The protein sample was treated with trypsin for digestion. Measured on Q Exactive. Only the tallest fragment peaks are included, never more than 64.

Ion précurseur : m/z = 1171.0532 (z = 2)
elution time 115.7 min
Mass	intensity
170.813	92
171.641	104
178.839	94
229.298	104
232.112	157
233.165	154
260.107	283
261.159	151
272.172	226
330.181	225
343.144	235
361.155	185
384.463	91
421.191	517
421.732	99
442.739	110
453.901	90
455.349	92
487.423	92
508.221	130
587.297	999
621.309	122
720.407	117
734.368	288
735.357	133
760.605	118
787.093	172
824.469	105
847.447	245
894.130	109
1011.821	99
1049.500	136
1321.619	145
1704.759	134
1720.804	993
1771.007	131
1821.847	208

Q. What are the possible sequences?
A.
* FIC(cam)VTPTNSGNTSDLFPMSPR (prob. 99%)

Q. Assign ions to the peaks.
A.
232.11,internal-C(cam)V-CO
233.17,a2
260.11,internal-C(cam)V
261.16,b2
272.17,y2
343.14,internal-C(cam)VT-H2O
361.16,internal-C(cam)VT
421.19,b3
587.30,y5
621.31,b5
734.37,y6
847.45,y7
1049.50,y9
1321.62,y12
1720.80,y16
1821.85,y17

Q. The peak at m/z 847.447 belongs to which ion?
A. m/z 847.447, ion y7, the last 7 residues (LFPMSPR), charge 1+.

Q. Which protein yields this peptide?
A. Signal transducer and activator of transcription (stat3, A0A8C4HUY8), residues 714 to 734.

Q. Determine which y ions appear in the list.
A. y2, y5, y6, y7, y9, y12, y16 and y17.

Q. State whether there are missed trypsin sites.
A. The peptide contains none.